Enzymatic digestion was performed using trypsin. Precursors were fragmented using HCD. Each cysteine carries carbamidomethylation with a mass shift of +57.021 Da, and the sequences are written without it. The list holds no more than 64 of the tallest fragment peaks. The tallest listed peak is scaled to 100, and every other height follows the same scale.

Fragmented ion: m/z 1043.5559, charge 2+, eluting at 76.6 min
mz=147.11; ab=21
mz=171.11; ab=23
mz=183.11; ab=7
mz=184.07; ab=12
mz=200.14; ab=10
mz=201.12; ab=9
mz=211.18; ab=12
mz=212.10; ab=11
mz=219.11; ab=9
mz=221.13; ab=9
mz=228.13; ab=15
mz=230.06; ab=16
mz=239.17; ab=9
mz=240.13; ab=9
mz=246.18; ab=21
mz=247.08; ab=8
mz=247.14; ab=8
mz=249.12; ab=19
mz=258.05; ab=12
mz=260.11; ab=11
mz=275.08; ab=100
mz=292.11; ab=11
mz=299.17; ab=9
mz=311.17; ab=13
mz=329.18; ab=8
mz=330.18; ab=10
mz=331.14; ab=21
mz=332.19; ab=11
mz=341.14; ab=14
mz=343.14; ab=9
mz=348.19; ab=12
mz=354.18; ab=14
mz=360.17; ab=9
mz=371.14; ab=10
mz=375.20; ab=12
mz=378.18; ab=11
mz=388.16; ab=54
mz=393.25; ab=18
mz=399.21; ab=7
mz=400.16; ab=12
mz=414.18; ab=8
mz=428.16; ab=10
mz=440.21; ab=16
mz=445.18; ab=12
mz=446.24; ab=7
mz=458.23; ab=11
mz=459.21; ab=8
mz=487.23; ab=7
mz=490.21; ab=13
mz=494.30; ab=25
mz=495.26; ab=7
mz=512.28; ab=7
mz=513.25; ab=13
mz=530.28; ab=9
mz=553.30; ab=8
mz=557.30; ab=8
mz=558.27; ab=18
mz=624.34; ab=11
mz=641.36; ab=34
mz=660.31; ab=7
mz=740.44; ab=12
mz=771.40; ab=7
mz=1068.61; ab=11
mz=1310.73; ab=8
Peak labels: 147.11 -> y1, 171.11 -> b2, 246.18 -> y2, 329.18 -> int GATV, 330.18 -> int VFT-H2O, 331.14 -> b3, 332.19 -> int LFA, 348.19 -> int VFT, 375.20 -> int NLF, 388.16 -> int CNL, 393.25 -> y3, 428.16 -> b4-NH3, 445.18 -> b4, 487.23 -> int VCNL, 494.30 -> y4, 495.26 -> int VFTF, 530.28 -> a5, 558.27 -> b5, 624.34 -> y5-NH3, 641.36 -> y5, 740.44 -> y6, 1068.61 -> y10, 1310.73 -> y12
Match: AVCNLFALEGATVVFTFVK [99%]
Modified residues: only the fixed ones; Elemental formula: C98H152N22O26S; Monoisotopic mass: 2085.0969 Da; Share of listed intensity explained: 42%; Cleavages seen: 12 of 18